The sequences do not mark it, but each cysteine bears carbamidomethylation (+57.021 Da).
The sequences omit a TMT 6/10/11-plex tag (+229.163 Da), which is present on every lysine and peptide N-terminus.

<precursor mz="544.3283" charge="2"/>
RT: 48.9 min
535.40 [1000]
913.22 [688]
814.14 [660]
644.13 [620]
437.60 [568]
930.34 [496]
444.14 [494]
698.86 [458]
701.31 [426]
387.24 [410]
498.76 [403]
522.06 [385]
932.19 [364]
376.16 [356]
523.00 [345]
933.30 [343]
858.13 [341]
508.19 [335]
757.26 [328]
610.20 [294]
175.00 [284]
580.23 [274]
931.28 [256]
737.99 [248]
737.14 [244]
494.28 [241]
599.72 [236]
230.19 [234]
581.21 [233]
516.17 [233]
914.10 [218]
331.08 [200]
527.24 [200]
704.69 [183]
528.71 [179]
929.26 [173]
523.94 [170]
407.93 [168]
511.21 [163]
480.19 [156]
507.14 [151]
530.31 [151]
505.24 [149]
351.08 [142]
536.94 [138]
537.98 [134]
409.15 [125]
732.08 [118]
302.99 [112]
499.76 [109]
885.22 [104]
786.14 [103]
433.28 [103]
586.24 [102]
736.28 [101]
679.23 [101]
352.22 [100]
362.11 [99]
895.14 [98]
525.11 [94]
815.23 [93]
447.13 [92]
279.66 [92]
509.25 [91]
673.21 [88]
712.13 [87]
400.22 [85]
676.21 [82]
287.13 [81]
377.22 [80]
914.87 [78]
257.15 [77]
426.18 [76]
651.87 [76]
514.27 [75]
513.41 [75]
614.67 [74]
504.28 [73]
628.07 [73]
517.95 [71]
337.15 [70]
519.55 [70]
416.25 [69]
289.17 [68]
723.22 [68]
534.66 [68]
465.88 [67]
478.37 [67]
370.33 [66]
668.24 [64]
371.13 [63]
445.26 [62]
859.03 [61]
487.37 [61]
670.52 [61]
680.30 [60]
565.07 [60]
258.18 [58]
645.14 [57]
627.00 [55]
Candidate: TLPCLVR (confidence 85%)
Modifications: only the fixed ones
Molecular formula: C45[13C]4H87N12[15N]O12S
Precursor error: -0.2 ppm
Matched intensity: 31%
Cleavages seen: 5 of 6
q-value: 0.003
Species: Mus musculus
Order taken from the database: P3-C4
Matched peaks:
175.00  y1
387.24  y3
644.13  y5
757.26  y6
331.08  b1
444.14  b2
701.31  b4
814.14  b5
913.22  b6
257.15  y2-NH3
426.18  b2-H2O
302.99  a1
416.25  a2
535.40  parent-H2O^2+
445.26  b2 13C
645.14  y5 13C
815.23  b5 13C
914.10  b6 13C

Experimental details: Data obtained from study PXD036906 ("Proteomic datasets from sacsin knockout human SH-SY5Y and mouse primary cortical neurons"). Source species: Mus musculus. The enzyme used for digestion was trypsin. The fragments were produced by CID. Expect fragment mass errors of up to 0.5 m/z.